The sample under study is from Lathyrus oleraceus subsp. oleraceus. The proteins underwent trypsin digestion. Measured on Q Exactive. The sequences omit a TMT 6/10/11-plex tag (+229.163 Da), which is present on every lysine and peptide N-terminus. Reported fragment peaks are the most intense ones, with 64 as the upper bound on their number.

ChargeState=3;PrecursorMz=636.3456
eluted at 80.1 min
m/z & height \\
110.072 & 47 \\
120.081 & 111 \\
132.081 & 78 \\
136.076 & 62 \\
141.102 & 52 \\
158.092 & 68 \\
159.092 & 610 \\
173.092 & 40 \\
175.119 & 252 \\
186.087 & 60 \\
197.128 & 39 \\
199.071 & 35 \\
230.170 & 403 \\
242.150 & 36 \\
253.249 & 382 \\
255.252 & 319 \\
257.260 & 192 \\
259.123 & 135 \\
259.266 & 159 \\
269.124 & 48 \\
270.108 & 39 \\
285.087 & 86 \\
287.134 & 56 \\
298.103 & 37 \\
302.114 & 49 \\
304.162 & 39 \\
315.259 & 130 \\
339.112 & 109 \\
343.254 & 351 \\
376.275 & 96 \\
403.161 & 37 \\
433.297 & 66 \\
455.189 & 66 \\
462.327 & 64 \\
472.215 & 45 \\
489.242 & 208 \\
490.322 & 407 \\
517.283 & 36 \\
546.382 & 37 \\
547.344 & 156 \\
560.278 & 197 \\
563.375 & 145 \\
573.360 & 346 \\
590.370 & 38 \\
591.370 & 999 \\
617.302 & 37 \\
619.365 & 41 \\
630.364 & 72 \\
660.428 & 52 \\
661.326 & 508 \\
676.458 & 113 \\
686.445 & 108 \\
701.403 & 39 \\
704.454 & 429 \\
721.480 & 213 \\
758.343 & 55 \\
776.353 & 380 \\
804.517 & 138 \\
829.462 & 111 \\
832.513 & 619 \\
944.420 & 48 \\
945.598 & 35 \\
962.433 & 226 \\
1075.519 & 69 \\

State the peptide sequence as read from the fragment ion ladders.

Charge 3+ and m/z 636.3456 put the neutral mass of the precursor at 1906.015 Da.

The y-ion series, read from the C-terminus, with a start of 19.018 (water plus a proton):
y1 175.119: +156.101 = R
y2 304.162: +129.043 = E
y4 489.242: +185.080 = a gap that could be A + N, or G + Q
y5 560.278: +71.036 = A
y6 661.326: +101.048 = T
y7 776.353: +115.027 = D
y8 962.433: +186.080 = W
y9 1075.519: +113.086 = L/I
From the last y ion up to MH+: 831.50 = an unread stretch

The b-ion series, read from the N-terminus, with a start of 1.007 (one proton):
b1 343.254: +342.247 = L/I with the terminal +229.16
b2 490.322: +147.068 = F
b3 591.370: +101.048 = T
b4 704.454: +113.084 = L/I
b5 832.513: +128.059 = Q
b6 945.598: +113.085 = L/I

So far the sequence reads LFTLQLWDTA<185.080>ER, with masses in place of the unread parts. I and L are not distinguished.

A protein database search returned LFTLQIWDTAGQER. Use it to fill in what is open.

GQ accounts for the 185.080 gap (calc. 185.080).
Whole peptide: calculated 1906.015 Da, measured 1906.015.

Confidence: high
What each peak is:
175.12  y(1) +R
304.16  y(2) +E
489.24  y(4) +GQ
560.28  y(5) +A
661.33  y(6) +T
776.35  y(7) +D
962.43  y(8) +W
1075.52  y(9) +I
343.25  b(1) +L
490.32  b(2) +F
591.37  b(3) +T
704.45  b(4) +L
832.51  b(5) +Q
945.60  b(6) +I
158.09  y(1)-NH3
287.13  y(2)-NH3
472.22  y(4)-NH3
758.34  y(7)-H2O
944.42  y(8)-H2O
573.36  b(3)-H2O
686.45  b(4)-H2O
315.26  a(1)
462.33  a(2)
563.38  a(3)
676.46  a(4)
804.52  a(5)
173.09  int. TA
186.09  int. GQ
242.15  int. LQ
302.11  int. WD
403.16  int. WDT
120.08  immonium F
159.09  immonium W
230.17  intact tag